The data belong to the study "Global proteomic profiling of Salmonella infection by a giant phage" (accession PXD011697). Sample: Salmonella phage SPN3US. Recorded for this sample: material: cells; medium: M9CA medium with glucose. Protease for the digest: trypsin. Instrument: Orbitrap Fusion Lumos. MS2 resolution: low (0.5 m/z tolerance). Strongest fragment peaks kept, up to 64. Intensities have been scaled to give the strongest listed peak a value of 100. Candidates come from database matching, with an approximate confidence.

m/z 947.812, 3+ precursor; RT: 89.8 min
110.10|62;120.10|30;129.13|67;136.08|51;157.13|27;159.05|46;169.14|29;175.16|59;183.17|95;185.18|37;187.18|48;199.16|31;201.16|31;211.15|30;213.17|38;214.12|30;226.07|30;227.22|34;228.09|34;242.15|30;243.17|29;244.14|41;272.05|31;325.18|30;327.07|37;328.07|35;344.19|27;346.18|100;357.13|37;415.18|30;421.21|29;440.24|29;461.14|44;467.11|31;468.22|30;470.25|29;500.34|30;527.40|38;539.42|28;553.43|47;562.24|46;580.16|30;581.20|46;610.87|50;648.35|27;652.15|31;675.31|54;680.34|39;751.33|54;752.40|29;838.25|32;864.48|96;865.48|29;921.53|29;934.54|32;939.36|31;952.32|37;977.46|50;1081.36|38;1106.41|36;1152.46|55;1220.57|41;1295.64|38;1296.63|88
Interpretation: LGLHC[+57.0215]VALLENPIGTTAENYLTN[+0.9840]GNR 95%
PTMs: carbamidomethylation on C5 and deamidation on N23; Elemental formula: C122H197N35O41S; Monoisotopic mass: 2840.4127 Da; Share of listed intensity explained: 42%; Precursor neutral mass: 2840.414 Da
Peak annotations: 175.16 = y1+ +R; 346.18 = y3+ +GN; 461.14 = y4+ +N[+0.9840]; 562.24 = y5+ +T; 675.31 = y6+ +L; 838.25 = y7+ +Y; 952.32 = y8+ +N; 1081.36 = y9+ +E; 1152.46 = y10+ +A; 421.21 = b4+; 211.15 = b4++; 581.20 = b5+ +C[+57.0215]; 680.34 = b6+ +V; 751.33 = b7+ +A; 864.48 = b8+ +L; 977.46 = b9+ +L; 1220.57 = b11+ +EN; 610.87 = b11++; 157.13 = y1-H2O+; 110.10 = imm(H); 136.08 = imm(Y); 752.40 = b7+ isotope; 865.48 = b8+ isotope